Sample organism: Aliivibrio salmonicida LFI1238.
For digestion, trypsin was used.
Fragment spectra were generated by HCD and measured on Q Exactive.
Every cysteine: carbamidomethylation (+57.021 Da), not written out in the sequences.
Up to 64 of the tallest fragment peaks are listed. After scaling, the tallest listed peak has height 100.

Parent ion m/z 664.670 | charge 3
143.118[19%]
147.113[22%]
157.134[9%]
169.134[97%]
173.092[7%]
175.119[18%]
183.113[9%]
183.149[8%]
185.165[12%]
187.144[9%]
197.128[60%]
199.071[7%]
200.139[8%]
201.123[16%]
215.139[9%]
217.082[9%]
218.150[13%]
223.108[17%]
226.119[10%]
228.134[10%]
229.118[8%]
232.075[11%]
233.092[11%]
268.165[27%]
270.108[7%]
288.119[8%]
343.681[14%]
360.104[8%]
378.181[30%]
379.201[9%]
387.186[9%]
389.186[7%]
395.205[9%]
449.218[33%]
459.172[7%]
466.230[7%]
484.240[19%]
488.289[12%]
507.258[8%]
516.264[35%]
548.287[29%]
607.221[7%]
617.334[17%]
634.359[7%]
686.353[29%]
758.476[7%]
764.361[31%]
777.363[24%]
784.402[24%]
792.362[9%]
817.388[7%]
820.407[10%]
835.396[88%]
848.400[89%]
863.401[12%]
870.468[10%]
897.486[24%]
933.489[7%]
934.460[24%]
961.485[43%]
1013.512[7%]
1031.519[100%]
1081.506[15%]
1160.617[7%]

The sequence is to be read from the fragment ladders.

For precursor m/z 664.670 and charge 3+: neutral mass 1990.988 Da.

Here is the y series, read from the C-terminus and starting from water plus a proton (19.018):
y1 147.113: +128.095 = K
y2 218.150: +71.037 = A
y3 378.181: +160.031 = C(+57.02)
y4 449.218: +71.037 = A
y5 548.287: +99.069 = V
y7 764.361: +216.074 = a gap that fits D + T, or E + S (order open)
y8 835.396: +71.035 = A
y9 934.460: +99.064 = V
y10 1031.519: +97.059 = P
Step from the final y ion to the whole peptide (MH+): 960.48 = a gap that this step does not resolve

Starting from a proton (1.007), the b series reads from the N-terminus:
b? 488.289: +487.282 = a gap that this step does not resolve
b? 617.334: +129.045 = E
b? 777.363: +160.029 = C(+57.02)
b? 848.400: +71.037 = A
b? 961.485: +113.085 = L/I

What the steps support is <487.282>ECALPVA<216.074>VACAK; they leave the rest open. Read L as L or I.

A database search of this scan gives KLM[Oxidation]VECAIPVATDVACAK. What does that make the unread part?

487.282 Da is KLM[Oxidation]V, whose residues add up to 487.283.
216.074 Da is TD, whose residues add up to 216.075.
The whole peptide comes to 1990.989 Da, against 1990.988 measured.

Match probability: 99%
Ions assigned: 1031.519 = y10; 169.134 = int. PV-CO; 848.400 = b7; 835.396 = y8; 197.128 = int. PV; 961.485 = b8; 516.264 = y10++; 449.218 = y4; 764.361 = y7; 378.181 = y3; 548.287 = y5; 268.165 = int. PVA; 934.460 = y9; 784.402 = b7-CH4SO; 897.486 = b8-CH4SO; 777.363 = b6; 147.113 = y1; 484.240 = int. PVATD; 617.334 = b5; 201.123 = y2-NH3; 218.150 = y2; 488.289 = b4; 232.075 = int. CA; 820.407 = a7; 387.186 = int. VATD; 217.082 = int. TD; 288.119 = int. ATD; 507.258 = y10-H2O++; 200.139 = y2-H2O; 229.118 = int. VE; 933.489 = a8; 199.071 = int. TD-H2O; 173.092 = int. AT; 1013.512 = y10-H2O; 817.388 = y8-H2O; 389.186 = b6++; 270.108 = int. ATD-H2O